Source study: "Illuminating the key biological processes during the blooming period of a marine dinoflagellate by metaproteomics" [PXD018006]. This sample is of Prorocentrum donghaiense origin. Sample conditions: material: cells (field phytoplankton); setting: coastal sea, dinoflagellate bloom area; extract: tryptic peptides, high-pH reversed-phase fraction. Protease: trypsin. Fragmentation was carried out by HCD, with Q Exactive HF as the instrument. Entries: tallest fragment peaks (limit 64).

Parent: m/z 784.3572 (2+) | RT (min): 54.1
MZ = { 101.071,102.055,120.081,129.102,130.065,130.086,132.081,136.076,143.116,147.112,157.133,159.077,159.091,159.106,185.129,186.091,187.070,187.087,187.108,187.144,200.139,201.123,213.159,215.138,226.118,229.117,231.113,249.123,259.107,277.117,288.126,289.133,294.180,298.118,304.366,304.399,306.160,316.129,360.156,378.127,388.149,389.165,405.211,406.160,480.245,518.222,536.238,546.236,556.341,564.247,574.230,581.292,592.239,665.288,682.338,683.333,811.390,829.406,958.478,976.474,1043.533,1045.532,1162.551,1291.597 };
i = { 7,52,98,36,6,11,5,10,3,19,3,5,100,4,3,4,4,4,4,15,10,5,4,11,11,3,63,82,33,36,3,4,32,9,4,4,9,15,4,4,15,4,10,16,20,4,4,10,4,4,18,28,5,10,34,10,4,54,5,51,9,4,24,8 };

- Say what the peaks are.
  y1 (147.112); y2 (294.180); y4 (480.245); y5 (581.292); y6 (682.338); y7 (829.406); y8 (976.474); y9 (1162.551); y10 (1291.597); b2 (277.117); b3 (406.160); b4 (592.239); y1-H2O (129.102); y1-NH3 (130.086); y3-H2O (405.211); y7-H2O (811.390); b2-H2O (259.107); b3-H2O (388.149); b4-H2O (574.230); a1 (102.055); a2 (249.123); a4 (564.247); internal TG (159.077); internal GE (187.070); internal EW-H2O (298.118); internal EW (316.129); internal TTGE (389.165); imm(F) (120.081); imm(W) (159.091)

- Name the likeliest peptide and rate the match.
  EFEWFFTTGEFK (secure)

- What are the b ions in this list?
  b2, b3 and b4.